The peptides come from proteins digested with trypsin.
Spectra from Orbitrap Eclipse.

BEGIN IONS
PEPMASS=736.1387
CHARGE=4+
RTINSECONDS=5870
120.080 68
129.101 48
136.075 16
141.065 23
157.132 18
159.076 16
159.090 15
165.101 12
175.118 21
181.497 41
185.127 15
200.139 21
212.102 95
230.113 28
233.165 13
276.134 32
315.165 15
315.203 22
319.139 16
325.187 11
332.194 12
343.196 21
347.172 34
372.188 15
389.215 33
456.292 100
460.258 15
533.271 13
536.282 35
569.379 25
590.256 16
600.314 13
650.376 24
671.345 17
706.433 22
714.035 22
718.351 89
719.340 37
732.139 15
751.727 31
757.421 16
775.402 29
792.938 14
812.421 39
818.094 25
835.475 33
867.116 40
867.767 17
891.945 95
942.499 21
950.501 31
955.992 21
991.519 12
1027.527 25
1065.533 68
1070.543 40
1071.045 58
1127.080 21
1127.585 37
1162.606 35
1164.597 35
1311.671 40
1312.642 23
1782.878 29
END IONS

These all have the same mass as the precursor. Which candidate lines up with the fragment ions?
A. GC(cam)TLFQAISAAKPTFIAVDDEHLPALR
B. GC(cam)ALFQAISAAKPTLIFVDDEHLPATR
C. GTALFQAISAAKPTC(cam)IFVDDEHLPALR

Answer C: GTALFQAISAAKPTC(cam)IFVDDEHLPALR.

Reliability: 99%
Peak assignments:
imm(F) 120.08
b2-18 141.07
int. AL-28 157.13
b2 159.08
y1 175.12
int. AL 185.13
int. AK 200.14
b3-18 212.10
b3 230.11
int. FQ 276.13
a4 315.20
b4-18 325.19
int. ALF 332.19
b4 343.20
int. FQA 347.17
int. LFQ 389.22
y4 456.29
int. ALFQ 460.26
y9(2+) 533.27
y5 569.38
b6-18 600.31
b7-18 671.35
y6 706.43
y19(3+) 714.04
y20(3+) 751.73
y21(3+) 775.40
y22(3+) 818.09
y7 835.48
y23(3+) 867.12
y15(2+) 891.95
b10-18 942.50
y8 950.50
y16(2+) 955.99
y17(2+) 991.52
y9 1065.53
y19(2+) 1070.54
y19(2+) M+1 1071.05
y20(2+) 1127.08
y20(2+) M+1 1127.59
y21(2+) 1162.61
y10 1164.60
y11 1311.67
y15 1782.88